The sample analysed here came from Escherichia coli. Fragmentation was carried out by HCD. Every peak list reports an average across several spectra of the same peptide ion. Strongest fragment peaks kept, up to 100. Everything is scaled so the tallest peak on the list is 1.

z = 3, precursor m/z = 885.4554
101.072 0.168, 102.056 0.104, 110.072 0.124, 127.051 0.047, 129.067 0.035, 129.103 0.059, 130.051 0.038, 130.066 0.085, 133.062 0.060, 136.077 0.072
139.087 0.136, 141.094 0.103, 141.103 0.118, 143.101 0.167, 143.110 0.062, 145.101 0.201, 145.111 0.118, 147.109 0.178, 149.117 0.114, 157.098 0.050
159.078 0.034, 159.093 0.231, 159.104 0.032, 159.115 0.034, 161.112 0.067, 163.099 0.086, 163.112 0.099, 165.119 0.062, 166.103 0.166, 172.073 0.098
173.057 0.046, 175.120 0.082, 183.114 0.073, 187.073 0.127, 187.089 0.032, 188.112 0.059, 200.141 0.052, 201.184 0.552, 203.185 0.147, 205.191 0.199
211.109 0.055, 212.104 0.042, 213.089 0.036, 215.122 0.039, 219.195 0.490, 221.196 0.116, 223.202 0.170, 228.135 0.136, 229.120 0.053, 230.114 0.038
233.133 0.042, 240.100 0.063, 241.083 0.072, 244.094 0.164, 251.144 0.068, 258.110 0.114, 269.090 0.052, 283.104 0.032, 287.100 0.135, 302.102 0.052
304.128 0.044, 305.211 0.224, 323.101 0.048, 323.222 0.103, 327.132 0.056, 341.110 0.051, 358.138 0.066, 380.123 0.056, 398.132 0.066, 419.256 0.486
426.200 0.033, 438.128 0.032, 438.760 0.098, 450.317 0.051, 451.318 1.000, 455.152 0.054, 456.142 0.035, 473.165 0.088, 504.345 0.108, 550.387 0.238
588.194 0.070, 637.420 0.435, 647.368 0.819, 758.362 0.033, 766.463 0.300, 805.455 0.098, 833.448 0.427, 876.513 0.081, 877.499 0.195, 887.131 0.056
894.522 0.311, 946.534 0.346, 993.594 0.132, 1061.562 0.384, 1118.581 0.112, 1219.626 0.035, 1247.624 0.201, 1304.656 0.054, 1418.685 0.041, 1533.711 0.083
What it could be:
* [+304.2054]-NIDWLDGEGNDQVQESVK[+304.2054], confident
Elemental formula: C100[13C]14H180N30[15N]2O40
Theoretical neutral mass: 2653.3445 Da
Intensity explained: 59%
Ions assigned: 451.318 (y1), 647.368 (b3), 419.256 (b1), 637.420 (y3), 833.448 (b4), 1061.562 (b6), 946.534 (b5), 894.522 (y5), 766.463 (y4), 550.387 (y2), 159.093 (W immonium), 305.211 (tag ion), 1247.624 (b8), 877.499 (y5-NH3), 101.072 (Q immonium), 244.094 (internal DQ), 228.135 (internal QV), 287.100 (internal GND), 993.594 (y6), 187.073 (internal GE), 258.110 (internal QE), 1118.581 (b7), 504.345 (a2), 102.056 (E immonium), 805.455 (a4), 172.073 (internal GN), 438.760 (y5-H2O++), 1533.711 (b11), 876.513 (y5-H2O), 358.138 (internal NDQ), 240.100 (internal QE-H2O), 1304.656 (b9), 229.120 (internal ID), 200.141 (internal QV-CO), 302.102 (internal DGE), 173.057 (internal DG), 1418.685 (b10), 230.114 (internal QE-CO), 1219.626 (a8), 159.078 (internal GE-CO)